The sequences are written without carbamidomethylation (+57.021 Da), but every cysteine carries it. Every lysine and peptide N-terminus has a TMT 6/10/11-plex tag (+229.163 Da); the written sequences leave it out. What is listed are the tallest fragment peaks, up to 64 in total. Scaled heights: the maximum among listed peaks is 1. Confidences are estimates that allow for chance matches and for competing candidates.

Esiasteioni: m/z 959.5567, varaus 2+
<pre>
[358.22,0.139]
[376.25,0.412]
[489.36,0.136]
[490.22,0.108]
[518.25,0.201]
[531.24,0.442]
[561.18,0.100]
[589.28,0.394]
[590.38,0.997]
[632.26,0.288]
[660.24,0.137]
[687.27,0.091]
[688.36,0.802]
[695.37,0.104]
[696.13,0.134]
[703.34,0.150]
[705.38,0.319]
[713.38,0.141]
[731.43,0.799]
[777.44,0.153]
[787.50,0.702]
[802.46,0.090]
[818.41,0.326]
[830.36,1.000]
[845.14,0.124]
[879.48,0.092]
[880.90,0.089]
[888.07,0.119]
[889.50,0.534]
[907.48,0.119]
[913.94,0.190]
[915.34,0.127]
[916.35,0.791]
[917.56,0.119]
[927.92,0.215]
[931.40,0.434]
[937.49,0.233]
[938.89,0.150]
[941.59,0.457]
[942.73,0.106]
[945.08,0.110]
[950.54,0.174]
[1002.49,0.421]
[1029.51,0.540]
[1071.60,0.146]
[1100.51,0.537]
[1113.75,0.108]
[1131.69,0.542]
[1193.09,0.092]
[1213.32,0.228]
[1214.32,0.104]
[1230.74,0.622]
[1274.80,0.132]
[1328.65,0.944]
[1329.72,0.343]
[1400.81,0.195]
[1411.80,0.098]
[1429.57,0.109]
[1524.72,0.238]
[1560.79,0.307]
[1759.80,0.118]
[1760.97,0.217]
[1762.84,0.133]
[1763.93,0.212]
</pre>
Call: QCAVVELALDTIK (0.99)
Elemental formula: C79[13C]8H150N18[15N]2O25S
Error: -1.2 ppm
Cleavages seen: 12 of 12
Source protein: Protein unc-13 homolog A (Unc13a, Q4KUS2)
Annotated peaks:
<pre>
[358.22,0.139] (b1)
[376.25,0.412] (y1)
[489.36,0.136] (y2)
[490.22,0.108] (?)
[518.25,0.201] (b2)
[531.24,0.442] (?)
[561.18,0.100] (a3)
[589.28,0.394] (b3)
[590.38,0.997] (y3)
[632.26,0.288] (?)
[660.24,0.137] (a4)
[687.27,0.091] (?)
[688.36,0.802] (b4)
[695.37,0.104] (?)
[696.13,0.134] (?)
[703.34,0.150] (?)
[705.38,0.319] (y4)
[713.38,0.141] (?)
[731.43,0.799] (?)
[777.44,0.153] (?)
[787.50,0.702] (b5)
[802.46,0.090] (?)
[818.41,0.326] (y5)
[830.36,1.000] (?)
[845.14,0.124] (?)
[879.48,0.092] (?)
[880.90,0.089] (?)
[888.07,0.119] (?)
[889.50,0.534] (y6)
[907.48,0.119] (?)
[913.94,0.190] (?)
[915.34,0.127] (?)
[916.35,0.791] (b6)
[917.56,0.119] (?)
[927.92,0.215] (?)
[931.40,0.434] (?)
[937.49,0.233] (?)
[938.89,0.150] (?)
[941.59,0.457] (?)
[942.73,0.106] (?)
[945.08,0.110] (?)
[950.54,0.174] (precursor-H2O(2+))
[1002.49,0.421] (y7)
[1029.51,0.540] (b7)
[1071.60,0.146] (?)
[1100.51,0.537] (b8)
[1113.75,0.108] (?)
[1131.69,0.542] (y8)
[1193.09,0.092] (?)
[1213.32,0.228] (?)
[1214.32,0.104] (?)
[1230.74,0.622] (y9)
[1274.80,0.132] (?)
[1328.65,0.944] (b10)
[1329.72,0.343] (?)
[1400.81,0.195] (y11)
[1411.80,0.098] (?)
[1429.57,0.109] (b11)
[1524.72,0.238] (b12-H2O)
[1560.79,0.307] (y12)
[1759.80,0.118] (?)
[1760.97,0.217] (?)
[1762.84,0.133] (?)
[1763.93,0.212] (?)
</pre>

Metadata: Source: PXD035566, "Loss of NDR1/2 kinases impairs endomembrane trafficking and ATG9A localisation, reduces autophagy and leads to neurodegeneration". This one is from Mus musculus. The sample: strain: C57BL/6J background; material: hippocampus; time: postnatal day 20; extract: total proteome (phospho-enrichment flow-through), high-pH reversed-phase fraction; tmt mix: 5 control and 5 Ndr1/2 double knockout hippocampi; fraction: high-pH fraction 4. Enzyme used for proteolysis: trypsin. MS instrument: Orbitrap Eclipse | fragmentation: CID. Fragment m/z values are accurate only to about 0.5.